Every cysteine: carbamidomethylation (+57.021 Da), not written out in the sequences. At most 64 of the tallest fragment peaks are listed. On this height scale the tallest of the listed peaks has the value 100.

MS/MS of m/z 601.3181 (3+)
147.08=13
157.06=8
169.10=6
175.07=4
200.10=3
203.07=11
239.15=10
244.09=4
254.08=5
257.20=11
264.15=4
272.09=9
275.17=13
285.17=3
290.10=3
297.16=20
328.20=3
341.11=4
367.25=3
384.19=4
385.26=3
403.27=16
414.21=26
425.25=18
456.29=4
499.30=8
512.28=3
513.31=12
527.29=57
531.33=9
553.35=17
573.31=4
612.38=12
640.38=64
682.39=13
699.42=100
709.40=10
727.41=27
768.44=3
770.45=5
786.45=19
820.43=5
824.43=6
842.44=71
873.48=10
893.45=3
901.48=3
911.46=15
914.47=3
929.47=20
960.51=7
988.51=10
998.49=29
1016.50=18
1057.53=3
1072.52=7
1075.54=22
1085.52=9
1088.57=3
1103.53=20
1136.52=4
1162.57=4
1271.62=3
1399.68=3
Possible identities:
#1 RQELLSDSSSPAQKKQ (0.99)
Mods: none; Precursor mass error: -0.3 ppm; Matched intensity: 93%; Bonds covered: 13 of 15; Source protein: Uncharacterized protein B0035.15 (B0035.15, Q17439); Residues: 131-146; Taxon: Caenorhabditis elegans; Residues the ladder does not order: R1-Q2, P11-A12
Marked peaks:
| m/z | ion |
|---|---|
| 147.08 | y_1 |
| 157.06 | SS-H2O internal |
| 169.10 | PA internal |
| 175.07 | SS internal |
| 200.10 | AQ internal |
| 203.07 | SD internal |
| 257.20 | KK internal |
| 264.15 | b_4++ |
| 272.09 | SDS-H2O internal |
| 275.17 | y_2 |
| 285.17 | b_2 |
| 290.10 | SDS internal |
| 297.16 | PAQ internal |
| 328.20 | AQK internal |
| 384.19 | SPAQ internal |
| 385.26 | y_3-H2O |
| 403.27 | y_3 |
| 414.21 | b_3 |
| 425.25 | PAQK internal |
| 456.29 | AQKK internal |
| 499.30 | a_4 |
| 513.31 | y_4-H2O |
| 527.29 | b_4 |
| 531.33 | y_4 |
| 553.35 | PAQKK internal |
| 612.38 | a_5 |
| 640.38 | b_5 |
| 682.39 | y_6-NH3 |
| 699.42 | y_6 |
| 709.40 | b_6-H2O |
| 727.41 | b_6 |
| 768.44 | y_7-H2O |
| 786.45 | y_7 |
| 824.43 | b_7-H2O |
| 842.44 | b_7 |
| 873.48 | y_8 |
| 901.48 | p++ |
| 911.46 | b_8-H2O |
| 929.47 | b_8 |
| 960.51 | y_9 |
| 988.51 | a_9 |
| 998.49 | b_9-H2O |
| 1016.50 | b_9 |
| 1057.53 | y_10-H2O |
| 1075.54 | y_10 |
| 1085.52 | b_10-H2O |
| 1103.53 | b_10 |
| 1162.57 | y_11 |
| 1271.62 | b_12 |
| 1399.68 | b_13 |

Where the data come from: Sample source (organism): Caenorhabditis elegans. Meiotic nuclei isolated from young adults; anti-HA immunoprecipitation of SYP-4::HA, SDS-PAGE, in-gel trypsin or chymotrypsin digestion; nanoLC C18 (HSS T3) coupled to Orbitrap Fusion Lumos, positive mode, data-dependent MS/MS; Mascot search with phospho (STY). Recorded for this sample: strain: syp-4::ha(ie29); gfp::cosa-1(meIs8); genotype: HA-tagged SYP-4, GFP-tagged COSA-1; material: meiotic nuclei from germline; time: young adult (48 hours after L1); medium: peptone-enriched nematode growth medium with E. coli OP50; treatment: bait: anti-HA antibody (SYP-4::HA); extract: anti-HA immunoprecipitation, in-gel digestion. Protease: chymotrypsin.